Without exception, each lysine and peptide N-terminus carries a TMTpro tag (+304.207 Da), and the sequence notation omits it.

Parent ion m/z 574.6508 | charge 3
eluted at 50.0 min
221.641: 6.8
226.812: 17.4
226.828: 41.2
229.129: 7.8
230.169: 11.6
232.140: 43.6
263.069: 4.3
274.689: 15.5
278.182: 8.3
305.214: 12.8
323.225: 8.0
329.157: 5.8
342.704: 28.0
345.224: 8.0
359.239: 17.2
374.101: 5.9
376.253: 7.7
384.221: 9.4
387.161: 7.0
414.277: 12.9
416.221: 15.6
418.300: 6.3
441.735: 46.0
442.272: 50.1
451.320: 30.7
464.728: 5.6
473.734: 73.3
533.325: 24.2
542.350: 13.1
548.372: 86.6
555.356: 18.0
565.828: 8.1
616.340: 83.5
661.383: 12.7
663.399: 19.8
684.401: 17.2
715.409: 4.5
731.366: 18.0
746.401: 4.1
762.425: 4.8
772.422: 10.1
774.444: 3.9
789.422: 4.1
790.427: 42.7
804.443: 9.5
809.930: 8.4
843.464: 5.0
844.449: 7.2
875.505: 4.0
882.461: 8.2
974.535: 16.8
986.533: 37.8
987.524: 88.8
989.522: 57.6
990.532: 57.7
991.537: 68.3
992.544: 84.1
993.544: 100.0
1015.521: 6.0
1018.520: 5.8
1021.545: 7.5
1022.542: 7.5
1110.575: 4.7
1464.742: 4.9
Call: HLEM[+15.9949]DIDPK
Estimated probability: 0.99
PTMs: oxidation on M4
Error: -0.5 ppm
Protein match: Fe2OG dioxygenase domain-containing protein (Bd2023, Q6MLI6)
Explained peaks: 451.320: y1, 548.372: y2, 274.689: y2++, 663.399: y3, 442.272: b1, 221.641: b1++, 555.356: b2, 278.182: b2++, 684.401: b3, 342.704: b3++, 416.221: b4++, 473.734: b5++, 882.461: b5-CH4SO, 464.728: b5-H2O++, 1110.575: b7-CH4SO, 414.277: a1, 305.214: cleaved tag

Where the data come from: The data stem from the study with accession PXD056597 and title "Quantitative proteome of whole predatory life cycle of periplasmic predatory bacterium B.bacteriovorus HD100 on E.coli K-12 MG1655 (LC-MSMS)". Organism of origin: Bdellovibrio bacteriovorus HD100. Conditions of this sample: strain: HD100 and K-12 MG1655; material: cell pellet; genotype: wild type; medium: Ca/HEPES buffer. Proteolytic enzyme: trypsin. MS used: Orbitrap Fusion Lumos.